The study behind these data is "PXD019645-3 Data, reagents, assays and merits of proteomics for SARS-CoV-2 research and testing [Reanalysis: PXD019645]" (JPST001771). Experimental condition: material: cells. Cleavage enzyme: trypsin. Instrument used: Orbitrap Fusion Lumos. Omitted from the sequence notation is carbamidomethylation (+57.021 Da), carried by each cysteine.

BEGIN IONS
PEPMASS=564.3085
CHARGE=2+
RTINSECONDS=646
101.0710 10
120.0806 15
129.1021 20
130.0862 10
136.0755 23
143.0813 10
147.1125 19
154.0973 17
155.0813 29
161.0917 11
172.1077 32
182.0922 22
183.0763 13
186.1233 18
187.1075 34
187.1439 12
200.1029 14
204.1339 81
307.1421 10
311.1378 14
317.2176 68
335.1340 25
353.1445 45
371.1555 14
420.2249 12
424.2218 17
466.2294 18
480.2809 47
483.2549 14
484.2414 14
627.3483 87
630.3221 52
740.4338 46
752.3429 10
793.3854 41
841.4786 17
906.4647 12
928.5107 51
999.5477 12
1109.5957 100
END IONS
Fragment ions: y1 = 147.1125; y2 = 204.1339; y3 = 317.2176; y4 = 480.2809; y5 = 627.3483; y6 = 740.4338; y7 = 841.4786; y8 = 928.5107; y9 = 999.5477; b2 = 200.1029; y1-H2O = 129.1021; y1-NH3 = 130.0862; y2-H2O = 186.1233; y2-NH3 = 187.1075; b2-H2O = 182.0922; b2-NH3 = 183.0763; b4-NH3 = 371.1555; b5-H2O = 483.2549; b5-NH3 = 484.2414; b6-H2O = 630.3221; b7-H2O = 793.3854; b8-H2O = 906.4647; a1 = 101.0710; a2 = 172.1077; internal FY = 311.1378; internal LFY = 424.2218; imm(F) = 120.0806; imm(Y) = 136.0755
ID: QASTLFYLGK, secure, 99%
Mass error: +0.2 ppm
Matched intensity: 73%
Observed mass: 1126.602 Da
Order taken from the database: none